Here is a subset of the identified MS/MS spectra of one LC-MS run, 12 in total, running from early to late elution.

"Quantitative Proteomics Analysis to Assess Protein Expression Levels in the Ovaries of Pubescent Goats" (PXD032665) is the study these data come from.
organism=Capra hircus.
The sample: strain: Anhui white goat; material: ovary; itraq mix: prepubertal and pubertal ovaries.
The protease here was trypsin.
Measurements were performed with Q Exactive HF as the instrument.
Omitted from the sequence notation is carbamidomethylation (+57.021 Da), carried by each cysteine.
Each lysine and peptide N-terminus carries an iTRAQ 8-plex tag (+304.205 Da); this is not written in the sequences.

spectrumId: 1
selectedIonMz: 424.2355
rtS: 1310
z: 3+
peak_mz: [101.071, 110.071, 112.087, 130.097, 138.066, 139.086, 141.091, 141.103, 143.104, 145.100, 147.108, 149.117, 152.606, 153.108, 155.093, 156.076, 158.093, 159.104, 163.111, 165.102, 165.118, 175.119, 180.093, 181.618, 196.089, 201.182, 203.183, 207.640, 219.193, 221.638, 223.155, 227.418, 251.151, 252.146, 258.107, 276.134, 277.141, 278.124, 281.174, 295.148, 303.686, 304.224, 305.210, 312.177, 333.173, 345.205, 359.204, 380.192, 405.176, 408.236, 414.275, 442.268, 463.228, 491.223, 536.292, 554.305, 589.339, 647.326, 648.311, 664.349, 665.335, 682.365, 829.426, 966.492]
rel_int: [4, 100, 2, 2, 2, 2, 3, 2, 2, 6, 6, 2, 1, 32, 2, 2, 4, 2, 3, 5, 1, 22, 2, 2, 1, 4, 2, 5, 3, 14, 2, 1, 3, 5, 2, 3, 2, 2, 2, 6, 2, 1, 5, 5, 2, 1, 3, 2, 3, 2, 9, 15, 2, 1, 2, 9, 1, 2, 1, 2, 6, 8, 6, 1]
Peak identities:
  175.119 y1
  312.177 y2
  554.305 y4
  682.365 y5
  829.426 y6
  442.268 b1
  221.638 b1²⁺
  589.339 b2
  359.204 b3²⁺
  158.093 y1-NH3
  295.148 y2-NH3
  408.236 y3-NH3
  536.292 y4-H2O
  664.349 y5-H2O
  665.335 y5-NH3
  333.173 y5-NH3²⁺
  414.275 a1
  223.155 LH-CO internal
  251.151 LH internal
  258.107 QE internal
  276.134 FQ internal
  380.192 ELH internal
  405.176 FQE internal
  101.071 imm. Q
  110.071 imm. H
  112.087 imm. R-NH3
  305.210 intact tag
Sequences that fit: {"HFQELHR": "high, 98%"}
Modifications: only the fixed ones | Mass error: -3.0 ppm | Protein match: Phospholipase (PLD2, A0A452FI82)

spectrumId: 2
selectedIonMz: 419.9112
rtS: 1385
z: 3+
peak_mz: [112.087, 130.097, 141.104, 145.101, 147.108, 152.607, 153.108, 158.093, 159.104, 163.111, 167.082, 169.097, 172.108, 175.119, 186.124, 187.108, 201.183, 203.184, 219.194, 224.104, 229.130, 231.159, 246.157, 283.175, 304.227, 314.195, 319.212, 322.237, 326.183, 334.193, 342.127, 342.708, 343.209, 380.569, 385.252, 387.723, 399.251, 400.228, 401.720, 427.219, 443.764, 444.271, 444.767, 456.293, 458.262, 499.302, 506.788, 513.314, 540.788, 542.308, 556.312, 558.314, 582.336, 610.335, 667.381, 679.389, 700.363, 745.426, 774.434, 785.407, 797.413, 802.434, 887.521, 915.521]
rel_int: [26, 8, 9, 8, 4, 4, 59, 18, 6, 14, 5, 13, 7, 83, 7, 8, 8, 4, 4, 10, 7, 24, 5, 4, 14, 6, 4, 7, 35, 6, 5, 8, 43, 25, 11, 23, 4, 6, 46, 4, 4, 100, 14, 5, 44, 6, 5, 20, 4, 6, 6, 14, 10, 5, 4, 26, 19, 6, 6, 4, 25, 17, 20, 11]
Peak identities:
  175.119 y1
  246.157 y2
  343.209 y3
  172.108 y3²⁺
  797.413 y7
  231.159 b1²⁺
  915.521 b5
  458.262 b5²⁺
  506.788 b6²⁺
  542.308 b7²⁺
  158.093 y1-NH3
  229.130 y2-NH3
  326.183 y3-NH3
  887.521 a5
  112.087 imm. R-NH3
Sequences that fit: {"RDLPEPAR": "fairly high, 85%"}
Modifications: only the fixed ones | Mass error: -2.1 ppm

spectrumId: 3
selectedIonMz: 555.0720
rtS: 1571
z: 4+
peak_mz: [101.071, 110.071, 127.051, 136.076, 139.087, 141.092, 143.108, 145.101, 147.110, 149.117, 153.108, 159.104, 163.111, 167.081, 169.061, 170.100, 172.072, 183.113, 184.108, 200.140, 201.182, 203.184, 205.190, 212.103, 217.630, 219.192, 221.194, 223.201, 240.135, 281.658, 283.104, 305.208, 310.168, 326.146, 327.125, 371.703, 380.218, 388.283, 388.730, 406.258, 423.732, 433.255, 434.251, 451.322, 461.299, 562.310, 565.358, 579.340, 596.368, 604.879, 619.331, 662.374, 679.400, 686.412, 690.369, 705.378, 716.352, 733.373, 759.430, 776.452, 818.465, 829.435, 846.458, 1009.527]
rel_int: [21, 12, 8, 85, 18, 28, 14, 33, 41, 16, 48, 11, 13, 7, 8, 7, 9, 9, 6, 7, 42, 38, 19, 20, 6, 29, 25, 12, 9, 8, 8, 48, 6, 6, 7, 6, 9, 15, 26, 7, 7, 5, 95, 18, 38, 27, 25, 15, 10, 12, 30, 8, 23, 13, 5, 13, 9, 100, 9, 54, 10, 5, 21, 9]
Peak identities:
  565.358 y2
  679.400 y3
  776.452 y4
  388.730 y4²⁺
  604.879 y5²⁺
  686.412 y6²⁺
  434.251 b1
  562.310 b2
  619.331 b3
  733.373 b4
  846.458 b5
  1009.527 b6
  662.374 y3-NH3
  759.430 y4-NH3
  380.218 y4-NH3²⁺
  596.368 y5-NH3²⁺
  716.352 b4-NH3
  829.435 b5-NH3
  406.258 a1
  705.378 a4
  818.465 a5
  172.072 GN internal
  184.108 PN-CO internal
  212.103 PN internal
  326.146 PNN internal
  101.071 imm. Q
  136.076 imm. Y
  305.208 intact tag
Sequences that fit: {"EQGNIYKPNNK": "high, 99%"}
Modifications: only the fixed ones | Mass error: -4.2 ppm

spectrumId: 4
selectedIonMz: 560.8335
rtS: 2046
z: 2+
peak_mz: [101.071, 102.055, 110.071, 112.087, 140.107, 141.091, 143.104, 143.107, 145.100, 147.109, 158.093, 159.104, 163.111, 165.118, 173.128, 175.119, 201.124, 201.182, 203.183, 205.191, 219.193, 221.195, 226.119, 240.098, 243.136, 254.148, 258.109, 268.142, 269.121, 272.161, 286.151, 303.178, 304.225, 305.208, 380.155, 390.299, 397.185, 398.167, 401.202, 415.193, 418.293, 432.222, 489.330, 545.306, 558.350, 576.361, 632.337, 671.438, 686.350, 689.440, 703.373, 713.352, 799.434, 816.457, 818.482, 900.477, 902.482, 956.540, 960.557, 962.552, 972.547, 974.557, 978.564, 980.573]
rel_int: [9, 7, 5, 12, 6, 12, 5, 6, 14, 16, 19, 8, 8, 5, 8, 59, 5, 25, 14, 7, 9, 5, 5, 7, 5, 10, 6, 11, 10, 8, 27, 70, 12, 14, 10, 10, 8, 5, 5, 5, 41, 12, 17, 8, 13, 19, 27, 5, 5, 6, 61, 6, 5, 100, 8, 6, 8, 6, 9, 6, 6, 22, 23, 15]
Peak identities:
  175.119 y1
  303.178 y2
  432.222 y3
  545.306 y4
  632.337 y5
  703.373 y6
  418.293 b1
  489.330 b2
  576.361 b3
  689.440 b4
  818.482 b5
  158.093 y1-NH3
  286.151 y2-NH3
  415.193 y3-NH3
  686.350 y6-NH3
  558.350 b3-H2O
  671.438 b4-H2O
  390.299 a1
  173.128 SL-CO internal
  201.124 SL internal
  240.098 EQ-H2O internal
  254.148 ASL-H2O internal
  258.109 EQ internal
  272.161 ASL internal
  401.202 ASLE internal
  101.071 imm. Q
  102.055 imm. E
  112.087 imm. R-NH3
Sequences that fit: {"IASLEQR": "high, 98%"}
Modifications: only the fixed ones | Mass error: -2.7 ppm

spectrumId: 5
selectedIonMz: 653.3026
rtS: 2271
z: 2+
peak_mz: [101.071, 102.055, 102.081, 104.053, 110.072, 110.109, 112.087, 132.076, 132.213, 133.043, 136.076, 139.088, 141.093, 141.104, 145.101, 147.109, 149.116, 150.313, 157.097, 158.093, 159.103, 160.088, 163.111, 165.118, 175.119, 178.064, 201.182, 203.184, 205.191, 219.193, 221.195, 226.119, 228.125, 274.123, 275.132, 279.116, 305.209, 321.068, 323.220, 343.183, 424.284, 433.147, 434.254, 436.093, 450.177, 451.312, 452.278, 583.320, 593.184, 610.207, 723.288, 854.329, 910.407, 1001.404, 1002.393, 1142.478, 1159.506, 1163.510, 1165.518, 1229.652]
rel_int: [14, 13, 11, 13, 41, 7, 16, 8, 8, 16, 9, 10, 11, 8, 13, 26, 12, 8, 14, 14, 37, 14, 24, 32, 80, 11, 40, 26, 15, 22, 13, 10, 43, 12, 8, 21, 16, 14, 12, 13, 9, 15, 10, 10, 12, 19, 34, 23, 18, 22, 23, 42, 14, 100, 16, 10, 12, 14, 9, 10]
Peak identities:
  175.119 y1
  450.177 y3
  610.207 y4
  723.288 y5
  854.329 y6
  452.278 b1
  583.320 b2
  158.093 y1-NH3
  433.147 y3-NH3
  593.184 y4-NH3
  424.284 a1
  436.093 CCD internal
  104.053 imm. M
  112.087 imm. R-NH3
  133.043 imm. C(cam)
  305.209 intact tag
Sequences that fit: {"FMICCDR": "high, 98%"}
Modifications: only the fixed ones | Mass error: -5.8 ppm

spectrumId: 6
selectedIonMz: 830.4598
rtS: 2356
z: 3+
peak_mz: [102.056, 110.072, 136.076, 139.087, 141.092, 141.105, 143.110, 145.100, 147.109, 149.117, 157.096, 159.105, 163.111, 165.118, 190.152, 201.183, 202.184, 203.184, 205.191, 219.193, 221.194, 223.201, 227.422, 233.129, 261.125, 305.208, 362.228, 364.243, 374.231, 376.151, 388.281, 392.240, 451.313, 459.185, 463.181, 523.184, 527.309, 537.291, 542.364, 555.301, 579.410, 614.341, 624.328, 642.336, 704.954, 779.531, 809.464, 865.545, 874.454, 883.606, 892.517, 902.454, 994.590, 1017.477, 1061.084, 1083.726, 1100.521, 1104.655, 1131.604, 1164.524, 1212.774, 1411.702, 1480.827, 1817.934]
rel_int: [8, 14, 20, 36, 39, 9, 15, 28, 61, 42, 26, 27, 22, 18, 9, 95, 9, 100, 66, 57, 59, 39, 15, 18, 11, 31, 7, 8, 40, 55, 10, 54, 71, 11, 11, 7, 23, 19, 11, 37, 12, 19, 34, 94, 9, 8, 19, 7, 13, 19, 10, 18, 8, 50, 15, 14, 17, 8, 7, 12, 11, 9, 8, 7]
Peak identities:
  451.313 y1
  883.606 y2
  1083.726 y4
  542.364 y4²⁺
  1212.774 y5
  392.240 b1
  555.301 b2
  642.336 b3
  902.454 b5
  1017.477 b6
  1164.524 b7
  537.291 b2-H2O
  624.328 b3-H2O
  364.243 a1
  527.309 a2
  614.341 a3
  874.454 a5
  376.151 DM(+15.99)L internal
  463.181 SPYD internal
  523.184 PYDM(+15.99) internal
  102.056 imm. E
  136.076 imm. Y
  305.208 intact tag
Sequences that fit: {"SYSPYDM(+15.99)LESIKK": "high, 99%"}
Modifications: oxidation on M7 | Mass error: -3.0 ppm

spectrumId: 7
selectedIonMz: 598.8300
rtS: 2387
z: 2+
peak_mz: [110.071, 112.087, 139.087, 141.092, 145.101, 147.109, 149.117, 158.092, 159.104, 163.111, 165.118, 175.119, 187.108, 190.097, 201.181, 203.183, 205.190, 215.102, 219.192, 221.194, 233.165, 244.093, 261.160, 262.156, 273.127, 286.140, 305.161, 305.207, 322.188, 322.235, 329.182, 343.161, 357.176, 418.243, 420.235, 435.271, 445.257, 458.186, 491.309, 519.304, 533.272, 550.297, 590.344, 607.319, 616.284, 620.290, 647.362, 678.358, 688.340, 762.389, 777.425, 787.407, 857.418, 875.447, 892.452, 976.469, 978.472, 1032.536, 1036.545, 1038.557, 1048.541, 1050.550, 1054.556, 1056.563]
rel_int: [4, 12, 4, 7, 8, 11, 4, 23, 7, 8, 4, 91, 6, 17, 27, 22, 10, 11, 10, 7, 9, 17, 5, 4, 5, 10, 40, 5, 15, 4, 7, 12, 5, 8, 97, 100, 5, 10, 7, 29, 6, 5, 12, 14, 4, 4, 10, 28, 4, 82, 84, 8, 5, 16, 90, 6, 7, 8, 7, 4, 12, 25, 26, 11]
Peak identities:
  175.119 y1
  322.188 y2
  435.271 y3
  550.297 y4
  607.319 y5
  678.358 y6
  777.425 y7
  420.235 b1
  519.304 b2
  590.344 b3
  647.362 b4
  762.389 b5
  158.092 y1-NH3
  305.161 y2-NH3
  418.243 y3-NH3
  533.272 y4-NH3
  491.309 a2
  233.165 IF-CO internal
  244.093 AGD internal
  261.160 IF internal
  286.140 GDI internal
  343.161 VAGD internal
  357.176 AGDI internal
  112.087 imm. R-NH3
Sequences that fit: {"DVAGDIFR": "high, 99%"}
Modifications: only the fixed ones | Mass error: -4.1 ppm | Protein match: Glucose-6-phosphate 1-dehydrogenase (G6PD, A0A452ENU2)

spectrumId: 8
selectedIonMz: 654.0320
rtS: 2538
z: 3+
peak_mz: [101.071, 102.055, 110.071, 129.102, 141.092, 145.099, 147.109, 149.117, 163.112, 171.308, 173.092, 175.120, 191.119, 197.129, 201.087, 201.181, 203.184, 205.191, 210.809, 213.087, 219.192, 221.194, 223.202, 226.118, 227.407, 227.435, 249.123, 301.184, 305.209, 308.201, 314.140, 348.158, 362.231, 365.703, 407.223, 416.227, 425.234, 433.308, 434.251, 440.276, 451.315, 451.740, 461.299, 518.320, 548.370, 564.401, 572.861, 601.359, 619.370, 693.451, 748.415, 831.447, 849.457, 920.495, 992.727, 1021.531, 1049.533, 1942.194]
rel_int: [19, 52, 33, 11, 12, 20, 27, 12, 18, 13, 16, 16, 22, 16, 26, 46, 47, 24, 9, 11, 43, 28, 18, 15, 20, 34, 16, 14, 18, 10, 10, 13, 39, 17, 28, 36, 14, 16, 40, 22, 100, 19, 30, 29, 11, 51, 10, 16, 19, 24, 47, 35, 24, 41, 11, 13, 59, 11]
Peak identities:
  451.315 y1
  564.401 y2
  693.451 y3
  362.231 b1
  461.299 b2
  518.320 b3
  619.370 b4
  748.415 b5
  849.457 b6
  920.495 b7
  1049.533 b8
  601.359 b4-H2O
  831.447 b6-H2O
  433.308 a2
  102.055 imm. E
  305.209 intact tag
Sequences that fit: {"GVGTETAEFAELK": "high, 99%"}
Modifications: only the fixed ones | Mass error: -1.7 ppm

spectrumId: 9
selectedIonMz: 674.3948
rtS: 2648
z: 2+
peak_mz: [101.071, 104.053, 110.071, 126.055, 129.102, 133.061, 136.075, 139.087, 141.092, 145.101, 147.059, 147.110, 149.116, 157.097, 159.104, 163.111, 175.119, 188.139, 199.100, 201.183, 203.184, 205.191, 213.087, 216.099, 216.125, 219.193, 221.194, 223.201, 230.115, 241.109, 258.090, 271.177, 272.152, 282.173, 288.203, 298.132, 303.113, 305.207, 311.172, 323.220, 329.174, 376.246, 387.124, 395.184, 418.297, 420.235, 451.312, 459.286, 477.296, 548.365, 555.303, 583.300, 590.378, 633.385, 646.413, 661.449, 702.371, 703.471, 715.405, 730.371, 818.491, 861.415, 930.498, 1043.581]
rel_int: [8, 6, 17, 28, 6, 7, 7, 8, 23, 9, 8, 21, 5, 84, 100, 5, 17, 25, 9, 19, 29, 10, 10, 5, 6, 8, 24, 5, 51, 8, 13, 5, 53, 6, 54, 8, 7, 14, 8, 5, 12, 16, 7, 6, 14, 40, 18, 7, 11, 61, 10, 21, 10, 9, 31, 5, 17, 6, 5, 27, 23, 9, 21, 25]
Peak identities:
  175.119 y1
  288.203 y2
  715.405 y6
  930.498 y8
  418.297 b1
  633.385 b3
  271.177 y2-NH3
  101.071 imm. Q
Sequences that fit: {"ISQLQADLR": "fairly high, 90%"}
Modifications: only the fixed ones | Mass error: -5.5 ppm

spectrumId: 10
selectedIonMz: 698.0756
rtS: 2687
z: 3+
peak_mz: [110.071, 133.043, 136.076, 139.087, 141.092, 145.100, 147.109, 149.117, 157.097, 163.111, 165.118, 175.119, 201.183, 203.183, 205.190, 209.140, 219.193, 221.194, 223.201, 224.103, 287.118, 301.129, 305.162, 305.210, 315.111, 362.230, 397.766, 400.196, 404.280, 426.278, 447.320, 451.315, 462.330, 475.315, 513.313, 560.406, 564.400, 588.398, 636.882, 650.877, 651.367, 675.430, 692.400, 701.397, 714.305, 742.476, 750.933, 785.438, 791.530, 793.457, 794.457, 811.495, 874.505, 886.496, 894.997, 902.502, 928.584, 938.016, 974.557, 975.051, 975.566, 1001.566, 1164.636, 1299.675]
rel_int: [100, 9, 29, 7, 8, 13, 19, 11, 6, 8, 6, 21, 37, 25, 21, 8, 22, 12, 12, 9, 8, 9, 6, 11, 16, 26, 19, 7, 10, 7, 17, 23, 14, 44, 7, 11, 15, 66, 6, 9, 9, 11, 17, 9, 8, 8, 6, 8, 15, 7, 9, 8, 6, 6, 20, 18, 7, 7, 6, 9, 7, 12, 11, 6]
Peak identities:
  451.315 y1
  564.400 y2
  791.530 y4
  928.584 y5
  362.230 b1
  475.315 b2
  588.398 b3
  742.476 b5
  902.502 b6
  1001.566 b7
  1164.636 b8
  675.430 y3-NH3
  447.320 a2
  560.406 a3
  874.505 a6
  692.400 precursor-NH3³⁺
  301.129 YH internal
  315.111 PGC internal
  400.196 VYH internal
  110.071 imm. H
  133.043 imm. C(cam)
  136.076 imm. Y
  305.210 intact tag
Sequences that fit: {"GLLPGCVYHVQLK": "high, 99%"}
Modifications: only the fixed ones | Mass error: -3.6 ppm

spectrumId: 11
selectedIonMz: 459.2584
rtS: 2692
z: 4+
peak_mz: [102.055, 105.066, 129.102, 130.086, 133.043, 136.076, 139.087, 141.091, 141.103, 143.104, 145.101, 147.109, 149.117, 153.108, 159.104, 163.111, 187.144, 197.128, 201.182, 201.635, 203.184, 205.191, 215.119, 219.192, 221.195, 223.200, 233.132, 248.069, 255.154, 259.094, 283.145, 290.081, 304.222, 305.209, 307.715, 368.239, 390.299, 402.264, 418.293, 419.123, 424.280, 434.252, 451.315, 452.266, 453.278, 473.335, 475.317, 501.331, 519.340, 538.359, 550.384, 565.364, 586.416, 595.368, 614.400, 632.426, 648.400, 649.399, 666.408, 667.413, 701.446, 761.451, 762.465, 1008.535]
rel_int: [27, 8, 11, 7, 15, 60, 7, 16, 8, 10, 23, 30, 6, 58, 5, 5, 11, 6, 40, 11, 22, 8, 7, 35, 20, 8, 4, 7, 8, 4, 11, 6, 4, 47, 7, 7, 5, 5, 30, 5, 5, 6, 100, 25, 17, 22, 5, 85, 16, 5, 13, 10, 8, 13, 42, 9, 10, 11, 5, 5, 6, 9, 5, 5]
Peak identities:
  451.315 y1
  550.384 y2
  418.293 b1
  519.340 b2
  632.426 b3
  1008.535 b6
  501.331 b2-H2O
  701.446 b4-H2O
  390.299 a1
  419.123 CEE internal
  102.055 imm. E
  133.043 imm. C(cam)
  305.209 intact tag
Sequences that fit: {"LTLSCEEFVK": "high, 99%"}
Modifications: only the fixed ones | Mass error: -6.7 ppm

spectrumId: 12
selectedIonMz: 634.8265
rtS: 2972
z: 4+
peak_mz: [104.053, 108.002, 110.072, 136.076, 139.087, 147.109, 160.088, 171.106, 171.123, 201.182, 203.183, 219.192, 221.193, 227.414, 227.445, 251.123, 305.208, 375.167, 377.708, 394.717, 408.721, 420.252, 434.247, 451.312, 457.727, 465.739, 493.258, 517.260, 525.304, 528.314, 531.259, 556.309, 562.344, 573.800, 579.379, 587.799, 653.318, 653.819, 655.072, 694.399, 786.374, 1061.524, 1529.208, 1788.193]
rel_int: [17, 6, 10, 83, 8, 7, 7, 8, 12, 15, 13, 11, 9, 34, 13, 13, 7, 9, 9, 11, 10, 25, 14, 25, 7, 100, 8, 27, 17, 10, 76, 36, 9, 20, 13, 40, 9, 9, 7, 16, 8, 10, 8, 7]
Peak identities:
  451.312 y1
  579.379 y2
  694.399 y3
  556.309 b2
  408.721 b4²⁺
  465.739 b5²⁺
  1061.524 b6
  531.259 b6²⁺
  587.799 b7²⁺
  653.318 b8²⁺
  562.344 y2-NH3
  528.314 a2
  375.167 PYN internal
  104.053 imm. M
  110.072 imm. H
  136.076 imm. Y
  653.819 b8²⁺ isotope
Sequences that fit: {"NHPYNMIMFNYLDQK": "high, 99%"}
Modifications: only the fixed ones | Mass error: -3.7 ppm | Protein match: Antiviral innate immune response receptor RIG-I (RIGI, A0A8C2R0L0)